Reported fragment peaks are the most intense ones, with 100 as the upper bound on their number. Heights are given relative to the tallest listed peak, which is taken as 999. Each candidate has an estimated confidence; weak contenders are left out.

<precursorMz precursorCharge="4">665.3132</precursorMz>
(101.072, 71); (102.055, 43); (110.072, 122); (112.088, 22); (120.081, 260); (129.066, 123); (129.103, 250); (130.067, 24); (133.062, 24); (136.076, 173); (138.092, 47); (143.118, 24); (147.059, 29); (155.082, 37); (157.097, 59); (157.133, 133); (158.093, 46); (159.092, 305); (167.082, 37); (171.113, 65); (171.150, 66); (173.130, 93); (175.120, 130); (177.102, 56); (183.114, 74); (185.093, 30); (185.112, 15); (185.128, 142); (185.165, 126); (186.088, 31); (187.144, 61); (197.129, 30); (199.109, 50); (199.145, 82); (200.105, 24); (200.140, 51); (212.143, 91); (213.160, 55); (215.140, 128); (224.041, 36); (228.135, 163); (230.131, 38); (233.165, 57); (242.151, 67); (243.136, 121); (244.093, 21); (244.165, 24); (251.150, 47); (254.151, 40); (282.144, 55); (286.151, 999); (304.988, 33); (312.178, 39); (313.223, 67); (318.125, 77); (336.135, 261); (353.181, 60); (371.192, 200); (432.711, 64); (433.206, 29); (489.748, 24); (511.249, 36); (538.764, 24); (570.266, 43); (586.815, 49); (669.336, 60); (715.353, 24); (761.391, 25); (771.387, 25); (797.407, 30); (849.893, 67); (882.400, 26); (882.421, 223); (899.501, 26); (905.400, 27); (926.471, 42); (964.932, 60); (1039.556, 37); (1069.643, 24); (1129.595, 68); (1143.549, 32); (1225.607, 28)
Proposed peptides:
#1 LNSSTNLTEDDDQWLEKVEEHR (very likely)
Modified residues: none | Precursor error: +1.2 ppm | Organism: Bacillus subtilis | Neutral mass: 2657.224 Da | Order taken from the database: L1-N2, S3-L7, T8-E9, D10-W14, E16-K17
Assignments: Q immonium (101.072), E immonium (102.055), H immonium (110.072), R-NH3 immonium (112.088), y1-NH3 (158.093), W immonium (159.092), y1 (175.120), a2 (200.140), b2 (228.135), y2 (312.178), y4 (570.266), y5 (669.336), y13²⁺ (849.893), y14-H2O²⁺ (905.400), y7 (926.471), y15²⁺ (964.932), y8 (1039.556)

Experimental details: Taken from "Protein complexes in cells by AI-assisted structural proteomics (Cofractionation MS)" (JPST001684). The specimen is from Bacillus subtilis subsp. subtilis str. 168. Sample details: strain: 168. Protease used: trypsin. MS/MS acquired on Q Exactive.